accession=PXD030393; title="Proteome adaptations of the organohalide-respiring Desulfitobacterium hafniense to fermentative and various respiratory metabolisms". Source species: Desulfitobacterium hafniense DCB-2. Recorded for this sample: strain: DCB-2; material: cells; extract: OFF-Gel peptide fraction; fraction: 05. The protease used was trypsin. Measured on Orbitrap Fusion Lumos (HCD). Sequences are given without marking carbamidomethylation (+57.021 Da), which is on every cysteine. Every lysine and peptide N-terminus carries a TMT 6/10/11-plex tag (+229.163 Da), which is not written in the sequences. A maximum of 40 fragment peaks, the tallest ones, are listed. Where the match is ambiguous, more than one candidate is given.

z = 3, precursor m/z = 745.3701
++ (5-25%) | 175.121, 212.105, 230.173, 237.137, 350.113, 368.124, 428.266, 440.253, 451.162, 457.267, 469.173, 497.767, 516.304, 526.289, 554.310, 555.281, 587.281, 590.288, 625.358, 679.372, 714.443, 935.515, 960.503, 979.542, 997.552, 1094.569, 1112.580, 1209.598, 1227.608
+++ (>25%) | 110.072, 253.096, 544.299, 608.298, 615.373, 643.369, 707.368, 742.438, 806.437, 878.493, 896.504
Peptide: M(+15.99)GSSVVHDDTPNIQGM(+31.99)IR 0.35
Neutral mass: 2233.088 Da
Fragment annotation:
Imm-H: 110.07
y1: 175.12
intact tag: 230.17
internal HDD: 368.12
b3-CH4SO: 457.27
internal HDDT: 469.17
b4-CH4SO: 544.30
b9++: 587.28
b4-H2O: 590.29
b4: 608.30
b5-CH4SO: 643.37
a5: 679.37
b5: 707.37
b6-CH4SO: 742.44
b6: 806.44
y8: 960.50